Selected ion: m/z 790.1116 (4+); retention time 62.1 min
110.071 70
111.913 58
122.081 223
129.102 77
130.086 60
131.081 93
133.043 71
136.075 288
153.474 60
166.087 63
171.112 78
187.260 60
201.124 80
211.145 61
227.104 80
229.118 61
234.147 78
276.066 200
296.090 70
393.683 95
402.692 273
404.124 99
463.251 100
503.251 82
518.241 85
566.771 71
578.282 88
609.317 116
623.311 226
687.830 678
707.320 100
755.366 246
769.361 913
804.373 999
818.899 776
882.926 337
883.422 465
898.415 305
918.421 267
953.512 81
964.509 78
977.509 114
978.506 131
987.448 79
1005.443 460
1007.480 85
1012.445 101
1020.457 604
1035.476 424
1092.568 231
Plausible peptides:
#1 ARPSWNADHPIEYVQC[Carbamidomethyl]DISNPEDTQSK: 99%
Mods: carbamidomethylation on C16
Elemental formula: C134H201N39O48S
Calculated mass: 3156.4207 Da
Precursor error: -1.1 ppm
Matched intensity: 83%
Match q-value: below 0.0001
Precursor neutral mass: 3156.417 Da
Residues the ladder does not order: A1-D8, C16-D17, T24-Q25, S26-K27
Assignments:
234.147 → y2
463.251 → y4
578.282 → y5
707.320 → y6
804.373 → y7
402.692 → y7^2
918.421 → y8
1005.443 → y9
898.415 → b8
1035.476 → b9
518.241 → b9^2
566.771 → b10^2
623.311 → b11^2
687.830 → b12^2
769.361 → b13^2
818.899 → b14^2
882.926 → b15^2
1020.457 → b17^2
129.102 → y1-H2O
130.086 → y1-NH3
393.683 → y7-H2O^2
987.448 → y9-H2O
1007.480 → a9
201.124 → int(IS)
211.145 → int(PI)
227.104 → int(PE)
229.118 → int(DI)
276.066 → int(C[Carbamidomethyl]D)
404.124 → int(QC[Carbamidomethyl]D)
503.251 → int(PIEY)
110.071 → immonium H
133.043 → immonium C(cam)
136.075 → immonium Y
883.422 → b15^2+i

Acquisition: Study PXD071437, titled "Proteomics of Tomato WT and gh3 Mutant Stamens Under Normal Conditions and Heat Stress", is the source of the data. Species sampled: Solanum lycopersicum. The sample: strain: Micro-Tom; material: stamens from 10 mm floral buds. The peptides result from digestion with trypsin. The mass spectrometer was Q Exactive.